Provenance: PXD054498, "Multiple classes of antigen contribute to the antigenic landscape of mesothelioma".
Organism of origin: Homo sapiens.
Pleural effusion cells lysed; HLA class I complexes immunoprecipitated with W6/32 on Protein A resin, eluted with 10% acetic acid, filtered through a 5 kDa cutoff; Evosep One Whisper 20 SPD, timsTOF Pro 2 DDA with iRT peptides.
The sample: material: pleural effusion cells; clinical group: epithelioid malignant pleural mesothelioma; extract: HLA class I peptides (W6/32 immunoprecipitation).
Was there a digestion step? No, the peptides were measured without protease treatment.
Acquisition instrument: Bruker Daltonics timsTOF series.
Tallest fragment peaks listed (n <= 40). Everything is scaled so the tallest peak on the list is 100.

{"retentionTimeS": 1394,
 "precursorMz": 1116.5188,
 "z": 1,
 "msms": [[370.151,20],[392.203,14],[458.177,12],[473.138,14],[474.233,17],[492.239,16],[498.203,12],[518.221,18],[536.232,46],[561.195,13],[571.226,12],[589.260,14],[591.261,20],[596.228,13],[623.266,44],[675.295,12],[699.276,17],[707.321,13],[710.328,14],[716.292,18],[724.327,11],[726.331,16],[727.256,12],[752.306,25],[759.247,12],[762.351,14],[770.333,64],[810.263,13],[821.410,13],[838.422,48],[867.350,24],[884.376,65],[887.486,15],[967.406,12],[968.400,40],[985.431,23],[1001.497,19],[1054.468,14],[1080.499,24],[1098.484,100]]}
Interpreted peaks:
710.33 y6
838.42 y7 +K
1001.50 y8 +Y
536.23 b4
623.27 b5 +S
770.33 b6 +F
884.38 b7 +N
985.43 b8 +T
821.41 y7-NH3
518.22 b4-H2O
752.31 b6-H2O
867.35 b7-NH3
967.41 b8-H2O
968.40 b8-NH3
1098.48 parent-H2O
492.24 KESF internal
Top hit: DYKESFNTI 0.99
Mods: none; Molecular formula: C50H73N11O18; Monoisotopic mass: 1115.5135 Da; Error: -1.8 ppm; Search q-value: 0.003; Precursor neutral mass: 1115.512 Da; Residues whose order the peaks leave open: none